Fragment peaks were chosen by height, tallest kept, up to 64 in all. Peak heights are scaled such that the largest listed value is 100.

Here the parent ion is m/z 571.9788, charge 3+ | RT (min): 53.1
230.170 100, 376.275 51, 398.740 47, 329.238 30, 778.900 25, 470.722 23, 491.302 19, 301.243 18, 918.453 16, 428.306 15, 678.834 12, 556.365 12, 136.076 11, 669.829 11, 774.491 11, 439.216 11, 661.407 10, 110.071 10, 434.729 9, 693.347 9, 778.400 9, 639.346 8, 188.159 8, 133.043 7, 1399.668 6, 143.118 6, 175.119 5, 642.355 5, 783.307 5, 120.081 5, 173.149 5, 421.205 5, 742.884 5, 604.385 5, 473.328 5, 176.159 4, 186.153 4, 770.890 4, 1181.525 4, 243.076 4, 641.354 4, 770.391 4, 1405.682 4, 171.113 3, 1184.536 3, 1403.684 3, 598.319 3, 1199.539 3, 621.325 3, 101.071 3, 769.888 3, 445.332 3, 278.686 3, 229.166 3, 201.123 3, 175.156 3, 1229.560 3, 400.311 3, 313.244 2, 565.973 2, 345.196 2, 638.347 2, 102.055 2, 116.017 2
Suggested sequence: [TMT6plex]-VVQC[Carbamidomethyl]SDLGLDK[TMT6plex], carrying a sodium ion in place of a proton (+21.982 Da) at an undetermined site - 90%
Source protein: Decorin (DCN, P07585)
Position in protein: 64-74
Assignments:
230.170 100 <whole tag>, 376.275 51 <y1>, 398.740 47 <unassigned>, 329.238 30 <b1>, 778.900 25 <unassigned>, 470.722 23 <unassigned>, 491.302 19 <y2>, 301.243 18 <a1>, 918.453 16 <unassigned>, 428.306 15 <b2>, 678.834 12 <unassigned>, 556.365 12 <b3>, 136.076 11 <unassigned>, 669.829 11 <unassigned>, 774.491 11 <y5>, 439.216 11 <unassigned>, 661.407 10 <y4>, 110.071 10 <unassigned>, 434.729 9 <unassigned>, 693.347 9 <y10++>, 778.400 9 <unassigned>, 639.346 8 <unassigned>, 188.159 8 <unassigned>, 133.043 7 <Imm-C(cam)>, 1399.668 6 <unassigned>, 143.118 6 <unassigned>, 175.119 5 <unassigned>, 642.355 5 <unassigned>, 783.307 5 <unassigned>, 120.081 5 <unassigned>, 173.149 5 <unassigned>, 421.205 5 <int D[Cation:Na]LGL>, 742.884 5 <unassigned>, 604.385 5 <y3>, 473.328 5 <unassigned>, 176.159 4 <unassigned>, 186.153 4 <unassigned>, 770.890 4 <unassigned>, 1181.525 4 <unassigned>, 243.076 4 <unassigned>, 641.354 4 <unassigned>, 770.391 4 <unassigned>, 1405.682 4 <unassigned>, 171.113 3 <unassigned>, 1184.536 3 <unassigned>, 1403.684 3 <unassigned>, 598.319 3 <unassigned>, 1199.539 3 <unassigned>, 621.325 3 <unassigned>, 101.071 3 <Imm-Q>, 769.888 3 <unassigned>, 445.332 3 <unassigned>, 278.686 3 <unassigned>, 229.166 3 <unassigned>, 201.123 3 <unassigned>, 175.156 3 <unassigned>, 1229.560 3 <unassigned>, 400.311 3 <a2>, 313.244 2 <unassigned>, 565.973 2 <precursor-H2O+++>, 345.196 2 <unassigned>, 638.347 2 <unassigned>, 102.055 2 <unassigned>, 116.017 2 <unassigned>

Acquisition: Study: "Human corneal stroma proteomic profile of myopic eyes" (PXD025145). organism=Homo sapiens. For digestion, trypsin was used. These are HCD spectra acquired on Q Exactive.